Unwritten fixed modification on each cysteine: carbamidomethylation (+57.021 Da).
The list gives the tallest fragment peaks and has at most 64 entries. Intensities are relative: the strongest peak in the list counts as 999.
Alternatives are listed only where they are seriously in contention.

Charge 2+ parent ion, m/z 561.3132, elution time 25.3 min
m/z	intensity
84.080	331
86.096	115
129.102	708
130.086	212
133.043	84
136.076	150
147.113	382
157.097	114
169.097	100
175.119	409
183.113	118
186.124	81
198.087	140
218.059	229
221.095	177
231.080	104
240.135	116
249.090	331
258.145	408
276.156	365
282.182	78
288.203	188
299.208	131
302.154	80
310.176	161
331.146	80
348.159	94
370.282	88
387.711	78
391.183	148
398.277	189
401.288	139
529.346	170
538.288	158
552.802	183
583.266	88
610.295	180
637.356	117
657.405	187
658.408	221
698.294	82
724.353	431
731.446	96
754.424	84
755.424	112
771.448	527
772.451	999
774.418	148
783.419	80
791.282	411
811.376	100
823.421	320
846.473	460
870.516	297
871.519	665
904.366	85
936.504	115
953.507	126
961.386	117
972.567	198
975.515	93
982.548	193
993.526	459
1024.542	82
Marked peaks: 84.080 = immonium K-NH3; 86.096 = immonium L/I; 129.102 = y1-H2O; 130.086 = y1-NH3; 136.076 = immonium Y; 147.113 = y1; 169.097 = b2-NH3; 186.124 = b2; 258.145 = y2-H2O; 276.156 = y2; 282.182 = b3-NH3; 299.208 = b3; 370.282 = a4; 391.183 = y3; 398.277 = b4; 552.802 = p-NH3++; 724.353 = y6; 731.446 = b7; 823.421 = y7; 846.473 = b8; 936.504 = y8; 975.515 = b9; 993.526 = y9
Best hit: KGIVYGIN(deam)EK
How sure: confident
Lower-ranked matches: none
PTMs: deamidation on N8; Chemical formula: C51H84N12O16

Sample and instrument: The sample was prepared from Prevotella intermedia ATCC 25611 = DSM 20706. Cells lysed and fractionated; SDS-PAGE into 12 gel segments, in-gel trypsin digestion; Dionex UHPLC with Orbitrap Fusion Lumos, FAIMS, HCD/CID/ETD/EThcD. Experimental condition: strain: ATCC 25611. The proteins were cleaved with trypsin. Spectrometer: Orbitrap Fusion Lumos.